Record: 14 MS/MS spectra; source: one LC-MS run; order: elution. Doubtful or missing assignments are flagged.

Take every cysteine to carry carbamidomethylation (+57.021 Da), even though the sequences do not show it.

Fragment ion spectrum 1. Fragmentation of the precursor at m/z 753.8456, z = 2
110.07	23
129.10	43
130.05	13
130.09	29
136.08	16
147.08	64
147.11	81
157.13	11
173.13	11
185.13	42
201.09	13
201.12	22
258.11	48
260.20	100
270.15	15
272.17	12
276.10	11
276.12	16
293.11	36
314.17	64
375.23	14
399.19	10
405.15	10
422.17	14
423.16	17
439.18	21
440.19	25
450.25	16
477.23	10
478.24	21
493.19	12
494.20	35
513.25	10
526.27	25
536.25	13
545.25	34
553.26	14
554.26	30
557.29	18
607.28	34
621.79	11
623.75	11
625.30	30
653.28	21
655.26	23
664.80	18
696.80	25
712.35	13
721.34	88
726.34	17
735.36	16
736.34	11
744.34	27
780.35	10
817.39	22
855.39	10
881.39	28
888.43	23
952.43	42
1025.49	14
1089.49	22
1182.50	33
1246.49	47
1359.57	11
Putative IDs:
- LSSEHATEM[Oxidation]EDIK via the M+1 peak	0.99
Order not shown by the fragments: S3-E4, M9-E10
Peak identities: 260.20 y2, 721.34 precursor-CH4SO^2, 147.11 y1, 1246.49 b11, 129.10 y1-H2O, 952.43 y8, 607.28 b6-H2O, 545.25 y9^2, 1182.50 b11-CH4SO, 625.30 b6, 554.26 b5, 130.09 y1-NH3, 881.39 y7, 744.34 precursor-H2O^2, 696.80 y12^2, 526.27 a5, 110.07 imm. H, 888.43 y8-CH4SO, 817.39 y7-CH4SO, 1089.49 y9, 201.12 b2, 653.28 y11^2, 664.80 y12-CH4SO^2, 726.34 b7, 270.15 b3-H2O, 1025.49 y9-CH4SO, 375.23 y3, 536.25 b5-H2O, 173.13 a2, 1359.57 b12, 623.75 b11^2, 780.35 y6, 399.19 b4-H2O, 513.25 y9-CH4SO^2, 855.39 b8

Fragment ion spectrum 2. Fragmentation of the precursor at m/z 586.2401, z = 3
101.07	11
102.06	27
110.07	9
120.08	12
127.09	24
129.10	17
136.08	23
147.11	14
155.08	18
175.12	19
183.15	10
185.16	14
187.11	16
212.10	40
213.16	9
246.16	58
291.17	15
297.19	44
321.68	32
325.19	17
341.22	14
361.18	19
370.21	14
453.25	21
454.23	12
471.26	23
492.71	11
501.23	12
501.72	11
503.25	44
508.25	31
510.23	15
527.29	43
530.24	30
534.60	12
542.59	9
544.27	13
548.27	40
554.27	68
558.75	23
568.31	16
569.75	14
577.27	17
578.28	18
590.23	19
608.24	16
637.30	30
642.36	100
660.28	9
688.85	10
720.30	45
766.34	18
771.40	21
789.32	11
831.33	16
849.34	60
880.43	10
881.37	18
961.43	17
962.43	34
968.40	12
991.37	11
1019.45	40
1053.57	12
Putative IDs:
- YSHGSQESDEEFDAR	0.99
Order not shown by the fragments: Y1-E7
Peak identities: 246.16 y2, 508.25 y4, 637.30 y5, 102.06 imm. E, 136.08 imm. Y, 175.12 y1, 361.18 y3, 766.34 y6, 881.37 y7, 968.40 y8, 120.08 imm. F, 991.37 b9, 789.32 b7, 101.07 imm. Q, 110.07 imm. H

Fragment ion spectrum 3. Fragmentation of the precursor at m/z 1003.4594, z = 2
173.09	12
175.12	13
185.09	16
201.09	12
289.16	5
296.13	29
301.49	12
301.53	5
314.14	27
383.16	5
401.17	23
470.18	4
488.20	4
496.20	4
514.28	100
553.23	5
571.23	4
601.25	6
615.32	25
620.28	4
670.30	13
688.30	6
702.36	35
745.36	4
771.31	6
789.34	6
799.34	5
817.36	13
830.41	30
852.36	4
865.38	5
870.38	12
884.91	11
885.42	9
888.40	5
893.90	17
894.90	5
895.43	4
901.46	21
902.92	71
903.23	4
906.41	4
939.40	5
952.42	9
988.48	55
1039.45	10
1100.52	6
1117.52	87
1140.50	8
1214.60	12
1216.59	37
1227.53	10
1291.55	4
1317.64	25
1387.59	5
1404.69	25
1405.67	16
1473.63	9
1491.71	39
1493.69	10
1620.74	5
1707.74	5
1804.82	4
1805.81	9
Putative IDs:
- AEPSESSTVESAQSTPQNR via the M+1 peak	0.99
Order not shown by the fragments: A1-E2, P3-S4, P16-Q17
Peak identities: 514.28 y4, 1117.52 y10, 902.92 y17^2, 988.48 y9, 1491.71 y14, 1216.59 y11, 702.36 y6, 830.41 y7, 296.13 internal-EPS-H2O, 314.14 internal-EPS, 1317.64 y12, 615.32 y5, 1404.69 y13, 401.17 internal-PSES, 901.46 y8, 893.90 y17-H2O^2, 185.09 internal-PS, 175.12 y1, 870.38 b9-H2O, 201.09 b2, 173.09 a2, 1473.63 b15-H2O, 1805.81 y17+i, 789.34 b8, 601.25 b6, 771.31 b8-H2O, 1100.52 y10-NH3, 1620.74 y15, 289.16 y2, 888.40 b9, 1804.82 y17, 496.20 b5-H2O, 488.20 internal-PSESS

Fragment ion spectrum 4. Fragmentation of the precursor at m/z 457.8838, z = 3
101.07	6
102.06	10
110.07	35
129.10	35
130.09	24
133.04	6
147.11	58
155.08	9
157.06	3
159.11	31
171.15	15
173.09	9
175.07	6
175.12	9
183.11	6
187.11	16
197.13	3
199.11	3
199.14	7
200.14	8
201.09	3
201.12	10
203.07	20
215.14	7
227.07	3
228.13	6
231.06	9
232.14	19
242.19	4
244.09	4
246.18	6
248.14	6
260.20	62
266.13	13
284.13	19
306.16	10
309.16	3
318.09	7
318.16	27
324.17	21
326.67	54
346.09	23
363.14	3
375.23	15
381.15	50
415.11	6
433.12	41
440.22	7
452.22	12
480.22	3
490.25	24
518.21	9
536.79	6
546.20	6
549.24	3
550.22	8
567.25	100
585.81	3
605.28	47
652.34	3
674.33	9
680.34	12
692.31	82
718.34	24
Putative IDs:
- SVHQDLSDDDIK	0.99
Order not shown by the fragments: S1-V2
Peak identities: 567.25 b5, 692.31 y6, 260.20 y2, 147.11 y1, 381.15 internal-HQD, 605.28 y5, 433.12 internal-SDDD, 110.07 imm. H, 129.10 y1-H2O, 159.11 a2, 130.09 y1-NH3, 490.25 y4, 346.09 internal-DDD, 324.17 b3, 203.07 internal-SD, 284.13 b5^2, 187.11 b2, 375.23 y3, 266.13 internal-HQ, 452.22 b4, 680.34 b6, 306.16 b3-H2O, 201.12 internal-LS, 231.06 internal-DD, 550.22 b5-NH3, 183.11 internal-LS-H2O, 175.07 internal-SD-CO, 101.07 imm. Q, 242.19 y2-H2O, 244.09 internal-QD, 480.22 internal-VHQD, 652.34 a6, 549.24 b5-H2O

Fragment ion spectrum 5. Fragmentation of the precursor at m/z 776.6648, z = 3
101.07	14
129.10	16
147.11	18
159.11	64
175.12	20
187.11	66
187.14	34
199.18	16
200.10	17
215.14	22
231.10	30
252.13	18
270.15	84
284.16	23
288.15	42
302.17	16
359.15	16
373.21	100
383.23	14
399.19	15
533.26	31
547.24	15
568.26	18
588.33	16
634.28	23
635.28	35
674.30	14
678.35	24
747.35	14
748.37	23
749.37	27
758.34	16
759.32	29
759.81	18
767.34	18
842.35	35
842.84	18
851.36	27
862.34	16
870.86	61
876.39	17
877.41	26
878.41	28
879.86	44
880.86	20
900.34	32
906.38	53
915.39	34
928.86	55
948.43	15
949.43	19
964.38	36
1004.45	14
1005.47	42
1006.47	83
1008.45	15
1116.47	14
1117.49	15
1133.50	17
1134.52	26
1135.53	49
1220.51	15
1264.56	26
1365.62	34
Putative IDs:
- VSTLAGPSS[Phospho]DDENEEESKPEK	0.50
- VSTLAGPSSDDENEEES[Phospho]KPEK	0.15
- VSTLAGPS[Phospho]SDDENEEESKPEK	0.05
Peak identities for the leading candidate: 373.21 y3, 270.15 b3-H2O, 187.11 b2, 159.11 a2, 928.86 y16^2, 879.86 y16-H3PO4^2, 288.15 b3, 964.38 y17^2, 915.39 y17-H3PO4^2, 900.34 y15^2, 759.32 y13-H3PO4^2, 851.36 y15-H3PO4^2, 284.16 internal-STL-H2O, 147.11 y1, 588.33 y5, 129.10 y1-H2O, 302.17 internal-STL, 383.23 b4-H2O

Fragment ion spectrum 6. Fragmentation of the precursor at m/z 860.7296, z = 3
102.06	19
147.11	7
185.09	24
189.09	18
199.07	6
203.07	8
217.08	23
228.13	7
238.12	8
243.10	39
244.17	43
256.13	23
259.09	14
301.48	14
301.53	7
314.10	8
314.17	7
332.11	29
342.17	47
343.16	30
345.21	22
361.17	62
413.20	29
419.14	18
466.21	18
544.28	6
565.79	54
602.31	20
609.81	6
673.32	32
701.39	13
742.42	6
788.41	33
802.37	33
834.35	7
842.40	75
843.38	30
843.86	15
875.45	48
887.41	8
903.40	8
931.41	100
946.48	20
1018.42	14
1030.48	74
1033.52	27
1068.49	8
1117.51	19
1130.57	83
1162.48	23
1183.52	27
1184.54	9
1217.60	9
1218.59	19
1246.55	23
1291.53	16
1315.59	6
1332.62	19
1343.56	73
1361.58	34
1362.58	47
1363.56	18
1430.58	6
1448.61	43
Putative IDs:
- RANTTEEEVSEDSPSASSVEQTPK via the M+2 peak	0.99
Order not shown by the fragments: R1-T4, E20-Q21
Peak identities: 931.41 b8, 1130.57 y11, 1030.48 b9, 1343.56 b12-H2O, 565.79 y11^2, 875.45 y8, 1362.58 b12+i, 1448.61 b13, 244.17 y2, 1361.58 b12, 788.41 y7, 802.37 b7, 673.32 b6, 343.16 internal-SPSA, 332.11 internal-SED, 1033.52 y10, 185.09 internal-SP, 256.13 internal-PSA, 217.08 internal-SE, 1246.55 b11, 345.21 y3, 946.48 y9, 602.31 y5, 1218.59 y12+i, 1117.51 b10, 102.06 imm. E, 1332.62 y13, 419.14 internal-SEDS, 466.21 b8^2, 189.09 internal-SE-CO, 843.86 b16-NH3^2, 259.09 internal-EE, 701.39 y6, 1217.60 y12, 1068.49 y20^2, 314.10 internal-SED-H2O, 238.12 internal-PSA-H2O, 203.07 internal-DS, 228.13 y4-H2O^2, 147.11 y1, 544.28 b5, 199.07 internal-SE-H2O, 1430.58 b13-H2O, 1315.59 y13-NH3

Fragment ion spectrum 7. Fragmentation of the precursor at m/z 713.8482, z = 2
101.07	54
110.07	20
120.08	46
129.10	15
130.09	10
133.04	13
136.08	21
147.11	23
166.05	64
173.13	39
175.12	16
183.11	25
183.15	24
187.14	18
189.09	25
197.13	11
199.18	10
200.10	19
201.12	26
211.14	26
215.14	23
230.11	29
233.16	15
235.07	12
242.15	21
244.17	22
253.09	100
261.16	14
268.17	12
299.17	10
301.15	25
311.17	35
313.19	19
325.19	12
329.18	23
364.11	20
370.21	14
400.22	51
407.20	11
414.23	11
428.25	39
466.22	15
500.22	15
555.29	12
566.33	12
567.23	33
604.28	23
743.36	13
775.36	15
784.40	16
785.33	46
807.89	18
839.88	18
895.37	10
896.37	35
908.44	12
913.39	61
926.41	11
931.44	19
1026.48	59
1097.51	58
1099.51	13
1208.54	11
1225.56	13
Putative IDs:
- VTQAIQAFCMEK via the M+1 peak	0.99
Order not shown by the fragments: V1-T2, A7-F8, M10-E11
Peak identities: 913.39 y7, 1026.48 y8, 1097.51 y9, 101.07 imm. Q, 400.22 b4, 785.33 y6, 120.08 imm. F, 173.13 a2, 896.37 y7-NH3, 311.17 b3-H2O, 567.23 y4, 230.11 internal-TQ, 201.12 b2, 183.11 b2-H2O, 301.15 internal-TQA, 329.18 b3, 147.11 y1, 604.28 y10-H2O^2, 242.15 internal-IQ, 200.10 internal-QA, 313.19 internal-QAI, 129.10 y1-H2O, 1225.56 y10, 133.04 imm. C(cam), 1208.54 y10-NH3, 414.23 internal-TQAI, 407.20 y3, 130.09 y1-NH3, 895.37 y7-H2O

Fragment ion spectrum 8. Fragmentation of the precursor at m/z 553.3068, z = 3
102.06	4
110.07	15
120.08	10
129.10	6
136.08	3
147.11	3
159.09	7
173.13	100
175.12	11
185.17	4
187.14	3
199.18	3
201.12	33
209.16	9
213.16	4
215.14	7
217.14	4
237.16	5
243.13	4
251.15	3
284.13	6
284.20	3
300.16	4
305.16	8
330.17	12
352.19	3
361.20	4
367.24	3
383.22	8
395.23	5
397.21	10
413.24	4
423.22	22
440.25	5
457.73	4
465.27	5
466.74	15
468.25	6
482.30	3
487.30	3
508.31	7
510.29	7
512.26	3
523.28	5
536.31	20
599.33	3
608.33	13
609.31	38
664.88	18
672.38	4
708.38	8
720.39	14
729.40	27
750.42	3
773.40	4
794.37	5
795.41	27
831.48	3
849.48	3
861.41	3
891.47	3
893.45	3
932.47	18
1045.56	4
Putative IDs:
- SLQ[Deamidated]LGLLHSVPEAHR	0.90
Order not shown by the fragments: S1-L2, G5-L6, A13-H14
Peak identities: 173.13 a2, 609.31 y5, 201.12 b2, 729.40 y13^2, 795.41 y7, 664.88 y12^2, 932.47 y8, 466.74 y8^2, 110.07 imm. H, 720.39 y13-H2O^2, 608.33 y11^2, 330.17 b3, 175.12 y1, 397.21 internal-VPEA, 305.16 y5^2, 383.22 y3, 708.38 y6, 215.14 internal-LQ[Deamidated]-CO, 523.28 y9^2, 300.16 internal-Q[Deamidated]LG, 457.73 y8-H2O^2, 1045.56 y9, 243.13 internal-LQ[Deamidated], 102.06 imm. E, 251.15 internal-LH, 284.20 internal-LGL, 599.33 y11-H2O^2, 512.26 y4

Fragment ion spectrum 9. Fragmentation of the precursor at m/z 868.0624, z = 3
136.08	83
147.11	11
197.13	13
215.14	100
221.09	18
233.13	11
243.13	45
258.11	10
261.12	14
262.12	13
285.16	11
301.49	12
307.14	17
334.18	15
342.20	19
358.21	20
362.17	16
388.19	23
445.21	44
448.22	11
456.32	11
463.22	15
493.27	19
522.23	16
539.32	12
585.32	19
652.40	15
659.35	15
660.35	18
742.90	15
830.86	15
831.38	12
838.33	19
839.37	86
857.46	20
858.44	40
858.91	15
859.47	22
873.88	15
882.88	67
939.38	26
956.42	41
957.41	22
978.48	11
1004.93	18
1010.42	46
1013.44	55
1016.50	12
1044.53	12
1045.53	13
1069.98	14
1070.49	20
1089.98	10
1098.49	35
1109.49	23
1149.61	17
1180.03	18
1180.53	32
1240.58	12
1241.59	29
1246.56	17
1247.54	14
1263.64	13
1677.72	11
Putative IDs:
- EIYGLNFSPNGYHVATGSGDNTCK via the M+1 peak	0.99
Order not shown by the fragments: E1-I2, P9-Y12, G17-D20, N21-T22
Peak identities: 215.14 a2, 839.37 y16^2, 136.08 imm. Y, 882.88 y17^2, 1013.44 y19^2, 1010.42 y10, 243.13 b2, 445.21 b4-H2O, 956.42 y18^2, 1098.49 y21^2, 1180.53 y22^2+i, 939.38 y9, 388.19 b3-H2O, 1109.49 y11, 838.33 y8, 1180.03 y22^2, 221.09 internal-YG, 1004.93 y19-NH3^2, 307.14 y2, 1246.56 y12, 522.23 y4, 830.86 y16-NH3^2, 334.18 internal-IYG, 873.88 y17-H2O^2, 463.22 b4, 1069.98 y20^2, 262.12 internal-NF, 147.11 y1, 448.22 internal-YGLN, 1677.72 y16, 285.16 internal-GLN, 1089.98 y21-NH3^2

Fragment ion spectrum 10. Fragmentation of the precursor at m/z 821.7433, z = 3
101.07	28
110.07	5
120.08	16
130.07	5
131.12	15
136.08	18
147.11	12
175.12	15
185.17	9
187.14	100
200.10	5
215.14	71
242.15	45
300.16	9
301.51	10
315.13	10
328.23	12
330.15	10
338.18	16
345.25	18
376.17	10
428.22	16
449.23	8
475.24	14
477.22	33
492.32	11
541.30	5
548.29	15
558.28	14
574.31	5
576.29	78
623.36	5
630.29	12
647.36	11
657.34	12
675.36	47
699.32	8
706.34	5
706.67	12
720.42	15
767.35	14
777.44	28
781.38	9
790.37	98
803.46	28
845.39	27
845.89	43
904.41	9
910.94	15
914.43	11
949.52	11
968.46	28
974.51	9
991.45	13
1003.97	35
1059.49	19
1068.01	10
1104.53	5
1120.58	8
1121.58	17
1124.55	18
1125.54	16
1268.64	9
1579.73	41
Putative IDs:
- TILQADIQPSSGFLSHHYEYR via the M+1 peak	0.99
Order not shown by the fragments: T1-I2, I7-Q8, P9-F13, Y18-E19
Peak identities: 187.14 a2, 790.37 y13^2, 215.14 b2, 242.15 internal-LQ, 845.89 y14-NH3^2, 1579.73 y13, 1003.97 y17^2, 101.07 imm. Q, 968.46 y16^2, 845.39 y14-H2O^2, 1059.49 y18-NH3^2, 1124.55 y19^2, 136.08 imm. Y, 338.18 y2, 120.08 imm. F, 428.22 internal-LQAD, 910.94 y15^2, 175.12 y1, 767.35 y5, 475.24 internal-LSHH, 991.45 y7, 328.23 b3, 630.29 y4, 315.13 internal-QAD, 1068.01 y18^2, 904.41 y6, 781.38 y13-H2O^2, 300.16 internal-ADI, 110.07 imm. H, 200.10 internal-QA, 1104.53 y8

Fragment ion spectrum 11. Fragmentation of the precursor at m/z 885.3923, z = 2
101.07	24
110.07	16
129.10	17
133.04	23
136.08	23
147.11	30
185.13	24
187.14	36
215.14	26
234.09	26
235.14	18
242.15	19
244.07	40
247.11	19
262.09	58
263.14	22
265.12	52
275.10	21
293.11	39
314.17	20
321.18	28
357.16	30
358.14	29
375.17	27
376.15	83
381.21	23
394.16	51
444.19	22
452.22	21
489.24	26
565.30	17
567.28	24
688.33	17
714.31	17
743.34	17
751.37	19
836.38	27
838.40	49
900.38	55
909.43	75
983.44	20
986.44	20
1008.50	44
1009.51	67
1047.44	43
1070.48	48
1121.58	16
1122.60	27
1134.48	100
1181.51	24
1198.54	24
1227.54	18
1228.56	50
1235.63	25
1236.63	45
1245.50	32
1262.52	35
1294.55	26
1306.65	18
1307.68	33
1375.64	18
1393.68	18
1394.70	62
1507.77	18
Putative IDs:
- EYTLQSFGEM[Oxidation]ADSFK via the M+1 peak	0.99
Order not shown by the fragments: E1-Y2, L4-Q5, G8-E9, A11-D12, S13-F14
Peak identities: 1134.48 y10, 376.15 b3-H2O, 900.38 y8, 265.12 a2, 394.16 b3, 1070.48 y10-CH4SO, 1047.44 y9, 293.11 b2, 1245.50 y11-NH3, 147.11 y1, 836.38 y8-CH4SO, 489.24 b4-H2O, 101.07 imm. Q, 567.28 y5, 1198.54 y11-CH4SO, 136.08 imm. Y, 381.21 y3, 275.10 b2-H2O, 983.44 y9-CH4SO, 129.10 y1-H2O, 714.31 y6

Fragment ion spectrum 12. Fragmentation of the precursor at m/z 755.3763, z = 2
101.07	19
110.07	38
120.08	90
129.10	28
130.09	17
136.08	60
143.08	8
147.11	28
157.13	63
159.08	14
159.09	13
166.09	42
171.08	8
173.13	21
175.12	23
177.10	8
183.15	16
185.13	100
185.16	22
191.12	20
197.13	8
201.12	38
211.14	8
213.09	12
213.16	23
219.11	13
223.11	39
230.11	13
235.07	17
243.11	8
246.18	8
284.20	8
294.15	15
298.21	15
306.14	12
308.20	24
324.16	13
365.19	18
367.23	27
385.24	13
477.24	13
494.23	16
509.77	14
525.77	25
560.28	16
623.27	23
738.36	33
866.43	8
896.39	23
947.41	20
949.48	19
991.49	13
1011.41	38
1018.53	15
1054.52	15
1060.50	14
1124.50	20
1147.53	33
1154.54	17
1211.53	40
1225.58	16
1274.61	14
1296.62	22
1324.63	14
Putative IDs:
- ALLSLDCIEEAM[Oxidation]K via the M+1 peak	0.90
Order not shown by the fragments: A1-L2, C7-I8
Peak identities: 185.13 b2, 157.13 a2, 1211.53 y10, 1011.41 y8, 1147.53 y10-CH4SO, 129.10 y1-H2O, 147.11 y1, 367.23 b4-H2O, 623.27 y5, 896.39 y7, 1124.50 y9, 947.41 y8-CH4SO, 365.19 y3, 130.09 y1-NH3, 494.23 y4, 298.21 b3, 294.15 y2, 1324.63 y11, 1060.50 y9-CH4SO, 385.24 b4

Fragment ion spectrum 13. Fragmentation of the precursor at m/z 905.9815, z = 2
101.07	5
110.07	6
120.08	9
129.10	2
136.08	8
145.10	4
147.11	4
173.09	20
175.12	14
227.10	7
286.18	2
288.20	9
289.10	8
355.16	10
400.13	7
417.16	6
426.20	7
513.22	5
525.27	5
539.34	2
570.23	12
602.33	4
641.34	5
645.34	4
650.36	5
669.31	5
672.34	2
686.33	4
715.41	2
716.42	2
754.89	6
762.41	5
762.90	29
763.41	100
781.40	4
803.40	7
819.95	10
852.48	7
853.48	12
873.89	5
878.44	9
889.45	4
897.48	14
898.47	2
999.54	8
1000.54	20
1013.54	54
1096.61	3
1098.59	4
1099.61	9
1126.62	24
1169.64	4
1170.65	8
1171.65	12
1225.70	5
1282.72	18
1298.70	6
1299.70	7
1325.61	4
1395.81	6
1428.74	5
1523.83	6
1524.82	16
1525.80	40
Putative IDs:
- TAIPEQ[Deamidated]AVFHINLAER via the M+1 peak	0.85
Order not shown by the fragments: T1-A2, P4-E5, N12-E15
Peak identities: 763.41 y13^2+i, 762.90 y13^2, 173.09 b2, 1000.54 y8+i, 175.12 y1, 853.48 y7+i, 1171.65 y10+2i, 120.08 imm. F, 1170.65 y10+i, 999.54 y8, 1299.70 y11+i, 852.48 y7, 110.07 imm. H, 1298.70 y11, 641.34 y11-NH3^2, 1169.64 y10, 602.33 y5, 145.10 a2, 1098.59 y9, 286.18 b3, 715.41 y6

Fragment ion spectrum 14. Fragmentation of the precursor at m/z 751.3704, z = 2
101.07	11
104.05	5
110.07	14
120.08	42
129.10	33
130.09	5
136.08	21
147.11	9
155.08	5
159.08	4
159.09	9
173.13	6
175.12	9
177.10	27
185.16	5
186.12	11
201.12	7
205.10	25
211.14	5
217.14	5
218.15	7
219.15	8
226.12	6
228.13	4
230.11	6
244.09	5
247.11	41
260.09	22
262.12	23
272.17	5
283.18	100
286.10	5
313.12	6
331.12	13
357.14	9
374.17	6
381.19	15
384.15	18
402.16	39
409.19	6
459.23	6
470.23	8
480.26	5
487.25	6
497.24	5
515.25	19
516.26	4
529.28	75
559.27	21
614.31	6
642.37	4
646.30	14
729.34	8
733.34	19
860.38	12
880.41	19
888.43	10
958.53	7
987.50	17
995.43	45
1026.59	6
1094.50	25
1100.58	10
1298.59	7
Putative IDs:
- SGDAAIVDMIPGKPM	0.99
Order not shown by the fragments: S1-D3, P11-K13, P14-M15
Peak identities: 283.18 internal-PGK, 529.28 y5, 247.11 y2, 402.16 b5, 260.09 b3, 515.25 b6, 384.15 b5-H2O, 987.50 y9, 331.12 b4, 860.38 b9, 1100.58 y10, 888.43 y8, 729.34 b8, 487.25 a6, 313.12 b4-H2O, 459.23 internal-IVDM, 614.31 b7, 374.17 a5, 104.05 imm. M, 497.24 b6-H2O, 244.09 internal-GDA, 642.37 y6

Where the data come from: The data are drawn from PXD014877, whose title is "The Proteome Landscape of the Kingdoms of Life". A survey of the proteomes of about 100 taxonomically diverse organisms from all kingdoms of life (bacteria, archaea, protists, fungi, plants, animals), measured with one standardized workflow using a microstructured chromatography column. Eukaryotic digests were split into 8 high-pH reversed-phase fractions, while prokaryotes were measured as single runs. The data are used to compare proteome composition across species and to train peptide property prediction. The sample: organism: Gallus gallus; fraction: high-pH fraction 7. Proteins were proteolysed with trypsin. The fragmentation method was HCD, and the measurements were made on Q Exactive.